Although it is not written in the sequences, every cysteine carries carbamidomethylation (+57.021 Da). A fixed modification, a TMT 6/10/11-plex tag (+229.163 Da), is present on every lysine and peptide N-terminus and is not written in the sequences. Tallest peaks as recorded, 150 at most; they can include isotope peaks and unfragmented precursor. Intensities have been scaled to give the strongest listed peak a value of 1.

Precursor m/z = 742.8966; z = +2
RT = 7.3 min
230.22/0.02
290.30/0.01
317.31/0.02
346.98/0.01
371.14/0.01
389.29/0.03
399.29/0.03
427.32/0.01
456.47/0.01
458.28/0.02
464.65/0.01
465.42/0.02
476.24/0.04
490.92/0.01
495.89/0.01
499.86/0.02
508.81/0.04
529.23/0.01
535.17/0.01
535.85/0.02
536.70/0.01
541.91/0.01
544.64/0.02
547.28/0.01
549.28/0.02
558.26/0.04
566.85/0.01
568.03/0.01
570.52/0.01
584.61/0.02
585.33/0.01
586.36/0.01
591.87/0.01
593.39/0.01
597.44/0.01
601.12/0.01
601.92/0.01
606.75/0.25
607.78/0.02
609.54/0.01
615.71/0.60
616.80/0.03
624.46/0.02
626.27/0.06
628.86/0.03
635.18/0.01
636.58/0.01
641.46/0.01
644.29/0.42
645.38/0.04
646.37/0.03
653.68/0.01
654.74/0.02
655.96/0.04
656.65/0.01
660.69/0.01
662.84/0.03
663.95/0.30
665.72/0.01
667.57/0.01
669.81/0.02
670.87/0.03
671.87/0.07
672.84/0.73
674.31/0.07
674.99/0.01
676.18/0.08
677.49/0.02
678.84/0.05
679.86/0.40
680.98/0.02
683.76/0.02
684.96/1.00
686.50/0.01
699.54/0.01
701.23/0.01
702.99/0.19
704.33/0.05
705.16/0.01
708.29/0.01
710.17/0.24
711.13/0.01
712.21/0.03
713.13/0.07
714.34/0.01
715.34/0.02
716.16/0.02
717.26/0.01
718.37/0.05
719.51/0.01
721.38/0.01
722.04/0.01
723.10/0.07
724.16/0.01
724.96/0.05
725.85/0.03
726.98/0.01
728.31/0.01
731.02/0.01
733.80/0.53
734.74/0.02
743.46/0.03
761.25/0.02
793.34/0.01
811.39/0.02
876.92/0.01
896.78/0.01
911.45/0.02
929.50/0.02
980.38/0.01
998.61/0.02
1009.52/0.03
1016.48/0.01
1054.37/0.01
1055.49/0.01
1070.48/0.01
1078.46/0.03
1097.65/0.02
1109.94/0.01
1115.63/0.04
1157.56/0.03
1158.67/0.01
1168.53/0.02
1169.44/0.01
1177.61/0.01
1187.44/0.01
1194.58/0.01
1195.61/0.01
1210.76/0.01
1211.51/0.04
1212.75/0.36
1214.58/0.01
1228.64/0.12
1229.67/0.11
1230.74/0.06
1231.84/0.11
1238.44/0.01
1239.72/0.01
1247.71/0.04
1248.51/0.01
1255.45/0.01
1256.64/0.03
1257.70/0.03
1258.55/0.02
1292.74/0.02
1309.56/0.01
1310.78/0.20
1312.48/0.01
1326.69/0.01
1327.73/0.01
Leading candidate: SKSPAS[+79.9663]VDR (prob. 50%); or SKS[+79.9663]PASVDR (prob. 50%)
These differ only in where the modification sits.
Protein: Serine/arginine-rich splicing factor 5 (SRSF5, Q13243); Position in protein: 248-256; Species: Homo sapiens
Assigned peaks (top candidate): 389.29 is y3, 458.28 is y4-98, 499.86 is b6-98^2+, 535.85 is y8-98^2+, 606.75 is b8-98^2+, 626.27 is y6-98, 674.31 is b2, 733.80 is prec-18^2+, 1078.46 is b6-18, 1212.75 is b8-98, 1292.74 is b8-18, 1310.78 is b8

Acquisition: The origin of the sample is Homo sapiens. Sample conditions: strain: HEK293T; material: cells; extract: phosphopeptide enrichment (Fe-NTA); fraction: 5. Protease used: trypsin. Which instrument and fragmentation? Orbitrap Fusion Lumos and CID. MS2 resolution: low (0.5 m/z tolerance).